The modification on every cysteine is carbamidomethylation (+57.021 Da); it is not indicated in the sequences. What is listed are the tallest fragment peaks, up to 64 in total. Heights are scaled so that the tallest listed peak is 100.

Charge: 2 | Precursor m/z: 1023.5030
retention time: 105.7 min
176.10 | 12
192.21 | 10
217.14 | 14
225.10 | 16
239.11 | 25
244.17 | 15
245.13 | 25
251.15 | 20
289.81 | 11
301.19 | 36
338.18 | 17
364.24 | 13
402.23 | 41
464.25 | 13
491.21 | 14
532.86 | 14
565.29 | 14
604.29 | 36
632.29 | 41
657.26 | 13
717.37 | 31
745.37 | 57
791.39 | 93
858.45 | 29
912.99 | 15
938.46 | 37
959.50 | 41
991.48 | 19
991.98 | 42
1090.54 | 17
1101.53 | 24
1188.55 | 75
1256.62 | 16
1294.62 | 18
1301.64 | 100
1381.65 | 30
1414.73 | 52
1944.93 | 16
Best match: IMYSHLISYFPEYTGPK, 99%
Error: -2.6 ppm
Matched intensity: 73%
Protein: Guanine nucleotide-binding protein subunit alpha-14 (GNA14, O95837)
Position in protein: 279-295
Taxon: Homo sapiens
Fragment matches:
| m/z | ion |
|---|---|
| 217.14 | a2 |
| 225.10 | SH internal |
| 244.17 | y2 |
| 245.13 | b2 |
| 251.15 | HL internal |
| 301.19 | y3 |
| 338.18 | SHL internal |
| 364.24 | HLI internal |
| 402.23 | y4 |
| 491.21 | PEYT internal |
| 565.29 | y5 |
| 604.29 | a5 |
| 632.29 | b5 |
| 717.37 | a6 |
| 745.37 | b6 |
| 791.39 | y7 |
| 858.45 | b7 |
| 938.46 | y8 |
| 1090.54 | b9-H2O |
| 1101.53 | y9 |
| 1188.55 | y10 |
| 1301.64 | y11 |
| 1414.73 | y12 |

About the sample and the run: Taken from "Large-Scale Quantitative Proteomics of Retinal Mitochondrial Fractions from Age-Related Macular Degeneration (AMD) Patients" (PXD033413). Species of origin: Homo sapiens. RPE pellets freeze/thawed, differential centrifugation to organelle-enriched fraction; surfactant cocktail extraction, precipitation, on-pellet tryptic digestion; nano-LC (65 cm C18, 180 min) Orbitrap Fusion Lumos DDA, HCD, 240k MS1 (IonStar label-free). Sample conditions: material: retinal pigment epithelium, organelle-enriched fraction; clinical group: no AMD (Minnesota Grading System stage 1). Digested with trypsin. What were the spectra measured on? Orbitrap Fusion Lumos.